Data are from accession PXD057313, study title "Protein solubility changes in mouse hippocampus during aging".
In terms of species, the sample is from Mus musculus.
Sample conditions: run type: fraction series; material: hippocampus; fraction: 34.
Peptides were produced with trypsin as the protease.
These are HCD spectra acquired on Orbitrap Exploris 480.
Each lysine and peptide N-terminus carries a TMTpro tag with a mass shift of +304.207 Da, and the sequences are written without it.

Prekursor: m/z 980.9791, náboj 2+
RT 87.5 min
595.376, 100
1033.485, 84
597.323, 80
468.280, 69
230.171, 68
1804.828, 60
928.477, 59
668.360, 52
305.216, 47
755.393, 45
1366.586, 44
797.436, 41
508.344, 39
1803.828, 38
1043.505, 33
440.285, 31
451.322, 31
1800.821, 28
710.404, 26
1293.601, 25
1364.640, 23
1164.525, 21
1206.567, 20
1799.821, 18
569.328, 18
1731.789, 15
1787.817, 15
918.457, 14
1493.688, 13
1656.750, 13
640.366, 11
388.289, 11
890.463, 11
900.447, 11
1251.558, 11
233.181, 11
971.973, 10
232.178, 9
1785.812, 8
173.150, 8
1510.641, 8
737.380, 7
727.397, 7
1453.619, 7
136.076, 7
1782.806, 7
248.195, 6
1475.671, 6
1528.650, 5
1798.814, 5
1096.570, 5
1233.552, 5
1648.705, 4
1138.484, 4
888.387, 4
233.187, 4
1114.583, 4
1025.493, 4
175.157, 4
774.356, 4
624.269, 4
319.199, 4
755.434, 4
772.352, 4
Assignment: YEASYDMSDSGK (99%)
PTMs: only the fixed ones
Molecular formula: C72[13C]14H131N15[15N]4O30S
Cleavages seen: 11 of 11
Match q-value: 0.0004
Species: Mus musculus
Order taken from the database: none
Identified fragments: 136.076 -> imm. Y, 305.216 -> tag ion, 440.285 -> a1, 451.322 -> y1, 468.280 -> b1, 508.344 -> y2, 569.328 -> a2, 595.376 -> y3, 597.323 -> b2, 640.366 -> a3, 668.360 -> b3, 710.404 -> y4, 727.397 -> a4, 737.380 -> b4-H2O, 755.393 -> b4, 797.436 -> y5, 890.463 -> a5, 900.447 -> b5-H2O, 918.457 -> b5, 928.477 -> y6, 971.973 -> prec-H2O++, 1025.493 -> y7-H2O, 1033.485 -> b6, 1043.505 -> y7, 1164.525 -> b7, 1206.567 -> y8, 1233.552 -> b8-H2O, 1251.558 -> b8, 1293.601 -> y9, 1364.640 -> y10, 1366.586 -> b9, 1453.619 -> b10, 1475.671 -> y11-H2O, 1493.688 -> y11, 1510.641 -> b11